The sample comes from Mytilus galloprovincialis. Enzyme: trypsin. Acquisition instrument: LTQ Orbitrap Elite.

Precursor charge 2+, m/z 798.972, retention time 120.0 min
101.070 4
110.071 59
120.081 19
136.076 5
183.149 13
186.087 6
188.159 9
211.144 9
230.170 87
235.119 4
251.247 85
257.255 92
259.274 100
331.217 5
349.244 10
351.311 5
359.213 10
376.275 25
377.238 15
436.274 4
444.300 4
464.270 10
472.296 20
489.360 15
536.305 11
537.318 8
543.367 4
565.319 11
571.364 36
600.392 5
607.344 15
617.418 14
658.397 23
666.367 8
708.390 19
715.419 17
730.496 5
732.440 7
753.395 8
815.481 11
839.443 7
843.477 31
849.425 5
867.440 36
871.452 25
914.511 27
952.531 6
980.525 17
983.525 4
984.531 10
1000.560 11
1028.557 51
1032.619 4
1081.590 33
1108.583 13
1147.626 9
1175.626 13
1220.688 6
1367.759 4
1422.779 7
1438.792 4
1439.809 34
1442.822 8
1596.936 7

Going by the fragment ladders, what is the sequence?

Neutral mass 1595.929 Da (precursor m/z 798.972, 2+).

Take water plus a proton (19.018) as the start and read the y series from the C-terminus:
y1 376.275: +357.257 = K(+229.16)
y2 489.360: +113.085 = L/I
y3 617.418: +128.058 = Q
y4 730.496: +113.078 = L/I
y ion 1032.619: +302.123 = an unresolved gap
Delta (MH+ - last y): 564.32 = an unresolved gap

We read the b series from the N-terminus, starting from a proton (1.007):
b1 377.238: +376.231 = F with the terminal +229.16
b2 464.270: +87.032 = S
b3 565.319: +101.049 = T
b4 666.367: +101.048 = T
b5 753.395: +87.028 = S
b6 867.440: +114.045 = N
b7 980.525: +113.085 = L/I
b8 1108.583: +128.058 = Q
Gap from the last b ion to MH+ - H2O: 470.34 = possibly K(+229.16) + L/I

This spectrum was matched to (tmt)-FSTTSNIQLK(tmt), which has a computed mass of 1595.929 Da. The steps do not tell L from I, so the letters chosen there are not shown by the ladders.

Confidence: confident
What each peak is: [(101.070, "Imm-Q"), (120.081, "Imm-F"), (230.170, "whole tag"), (349.244, "a1"), (376.275, "y1"), (377.238, "b1"), (436.274, "a2"), (464.270, "b2"), (489.360, "y2"), (537.318, "a3"), (565.319, "b3"), (600.392, "y3-NH3"), (617.418, "y3"), (666.367, "b4"), (730.496, "y4"), (753.395, "b5"), (839.443, "a6"), (849.425, "b6-H2O"), (867.440, "b6"), (952.531, "a7"), (980.525, "b7"), (1032.619, "y7"), (1108.583, "b8"), (1596.936, "p")]
Likely also present: (tmt)-ELVSGQANFHPIYTAC(cam)K(tmt)/3 at m/z 798.43, with b2 472.296, y2 536.305, b3 571.364, y3 607.344, b4 658.397, y4 708.390, b5 715.419, b6 843.477, y5 871.452, b7 914.511, y6 984.531, b8 1028.557, y7 1081.590, b9 1175.626